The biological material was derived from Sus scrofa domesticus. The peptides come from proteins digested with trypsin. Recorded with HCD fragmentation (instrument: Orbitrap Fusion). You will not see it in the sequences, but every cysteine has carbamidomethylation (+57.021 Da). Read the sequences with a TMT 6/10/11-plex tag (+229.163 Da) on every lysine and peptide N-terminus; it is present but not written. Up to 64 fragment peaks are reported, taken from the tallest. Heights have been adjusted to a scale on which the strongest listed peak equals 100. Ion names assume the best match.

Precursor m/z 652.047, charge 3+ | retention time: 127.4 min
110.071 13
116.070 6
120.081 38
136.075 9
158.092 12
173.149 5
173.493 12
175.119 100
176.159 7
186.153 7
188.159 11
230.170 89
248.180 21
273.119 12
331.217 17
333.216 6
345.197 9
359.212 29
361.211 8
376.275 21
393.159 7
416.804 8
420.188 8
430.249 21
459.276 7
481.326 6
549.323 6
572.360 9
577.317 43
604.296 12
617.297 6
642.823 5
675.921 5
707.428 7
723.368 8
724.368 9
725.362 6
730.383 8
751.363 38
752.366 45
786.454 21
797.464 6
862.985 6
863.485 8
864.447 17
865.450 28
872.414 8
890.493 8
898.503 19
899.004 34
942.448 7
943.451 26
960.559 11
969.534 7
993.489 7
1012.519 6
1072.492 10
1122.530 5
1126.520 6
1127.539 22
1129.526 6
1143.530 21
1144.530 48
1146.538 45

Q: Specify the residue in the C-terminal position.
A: K (lysine).

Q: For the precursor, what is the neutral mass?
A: First m/z − 1.00728, then × 3: 1953.119 Da.

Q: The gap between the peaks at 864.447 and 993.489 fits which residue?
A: The gap amounts to 129.042; the matching residue is glutamate (E) at residue mass 129.043.

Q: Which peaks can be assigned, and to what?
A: y1 +K (376.275), y3++ +VK (416.804), y4++ +E (481.326), y7++ +FLE (675.921), y9++ +NE (797.464), b1 +M (361.211), b3 +NE (604.296), b4 +F (751.363), b5 +L (864.447), b6 +E (993.489), b7 +E (1122.530), a1 (333.216), a4 (723.368), imm F (120.081), cleaved tag (230.170)

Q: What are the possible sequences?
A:
* MNEFLEEVKK - very strong, 99%

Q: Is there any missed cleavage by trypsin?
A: 1 skipped, after K9.

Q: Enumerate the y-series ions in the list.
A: y1, y3, y4, y7 and y9.

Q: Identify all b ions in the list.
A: b1, b3, b4, b5, b6 and b7.